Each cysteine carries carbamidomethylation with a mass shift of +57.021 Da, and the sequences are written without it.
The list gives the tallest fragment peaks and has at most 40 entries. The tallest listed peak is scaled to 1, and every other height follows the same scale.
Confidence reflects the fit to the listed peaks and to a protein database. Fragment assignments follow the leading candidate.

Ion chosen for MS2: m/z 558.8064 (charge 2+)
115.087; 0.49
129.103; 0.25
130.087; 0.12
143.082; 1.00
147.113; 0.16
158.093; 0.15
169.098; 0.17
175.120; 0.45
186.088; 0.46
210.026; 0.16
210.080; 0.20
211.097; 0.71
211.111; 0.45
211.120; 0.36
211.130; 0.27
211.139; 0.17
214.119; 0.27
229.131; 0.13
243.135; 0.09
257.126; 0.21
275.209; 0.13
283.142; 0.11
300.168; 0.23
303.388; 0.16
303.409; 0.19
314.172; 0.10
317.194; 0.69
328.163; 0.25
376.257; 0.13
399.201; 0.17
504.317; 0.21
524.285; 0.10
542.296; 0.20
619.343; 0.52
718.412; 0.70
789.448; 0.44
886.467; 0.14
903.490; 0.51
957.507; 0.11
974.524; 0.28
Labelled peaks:
147.113 → y1
275.209 → y2
376.257 → y3
504.317 → y4
619.343 → y5
718.412 → y6
789.448 → y7
903.490 → y8
974.524 → y9
143.082 → b2
214.119 → b3
328.163 → b4
399.201 → b5
129.103 → y1-H2O
130.087 → y1-NH3
886.467 → y8-NH3
957.507 → y9-NH3
115.087 → a2
300.168 → a4
158.093 → int. AN-CO
186.088 → int. AN
257.126 → int. AAN
Call: AAANAVDQTKK
Estimated confidence: 99%
Next best: none
Monoisotopic mass: 1115.5935 Da
Precursor error: +4.3 ppm
Explained intensity: 60%
Bond coverage: 9 of 10
Observed mass: 1115.598 Da
Order not shown by the fragments: none

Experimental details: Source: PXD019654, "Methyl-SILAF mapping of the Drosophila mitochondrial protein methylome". The origin of the sample is Drosophila melanogaster. Cleaved with trypsin. Fragmented by HCD.